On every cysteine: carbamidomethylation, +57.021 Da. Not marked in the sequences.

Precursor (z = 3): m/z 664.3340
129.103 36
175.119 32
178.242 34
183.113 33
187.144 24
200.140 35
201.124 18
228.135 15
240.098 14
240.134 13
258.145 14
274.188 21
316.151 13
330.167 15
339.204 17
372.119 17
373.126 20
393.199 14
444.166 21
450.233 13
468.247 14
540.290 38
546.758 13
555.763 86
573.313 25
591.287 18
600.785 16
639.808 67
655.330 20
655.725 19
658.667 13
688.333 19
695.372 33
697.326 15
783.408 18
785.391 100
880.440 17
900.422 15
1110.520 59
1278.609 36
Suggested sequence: QVGVTIDPAPDDKDHEVR
P(correct): 0.99
Monoisotopic mass: 1989.9756 Da; Precursor mass error: +2.3 ppm; Intensity explained: 57%; Neutral mass: 1989.980 Da; Order not fixed by the main ion series: Q1-V2, G3-I6, P10-D12, K13-D14, H15-E16
Peak identities:
- y1, 175.119
- y2, 274.188
- y4, 540.290
- y6, 783.408
- y9, 1110.520
- y9++, 555.763
- y10++, 591.287
- y11, 1278.609
- y11++, 639.808
- y12++, 697.326
- b2, 228.135
- y9-H2O++, 546.758
- b5-NH3, 468.247
- b7-H2O, 695.372
- b17-NH3++, 900.422
- a2, 200.140
- internal VT-H2O, 183.113
- internal VT, 201.124
- internal GVT-H2O, 240.134
- internal GVT, 258.145
- internal TID, 330.167

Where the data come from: Species: Moorella thermoacetica ATCC 39073. Conditions of this sample: strain: ATCC 39073. Peptides were produced with trypsin as the protease. Spectra were recorded on Orbitrap Fusion Lumos using HCD fragmentation.